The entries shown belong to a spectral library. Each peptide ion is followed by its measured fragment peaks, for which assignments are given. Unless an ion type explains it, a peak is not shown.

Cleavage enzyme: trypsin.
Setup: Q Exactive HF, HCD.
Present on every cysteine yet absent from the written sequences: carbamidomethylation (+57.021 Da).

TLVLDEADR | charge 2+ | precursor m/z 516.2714
mass: 102.055 RelativeIntensity: 8 id: immonium E
mass: 158.092 RelativeIntensity: 8 id: y1-NH3
mass: 175.119 RelativeIntensity: 31 id: y1
mass: 187.144 RelativeIntensity: 100 id: a2
mass: 197.128 RelativeIntensity: 5 id: b2-H2O
mass: 215.139 RelativeIntensity: 57 id: b2
mass: 314.209 RelativeIntensity: 8 id: b3
mass: 490.227 RelativeIntensity: 17 id: y4
mass: 605.255 RelativeIntensity: 22 id: y5
mass: 718.337 RelativeIntensity: 42 id: y6
mass: 817.406 RelativeIntensity: 45 id: y7
Probability: 99%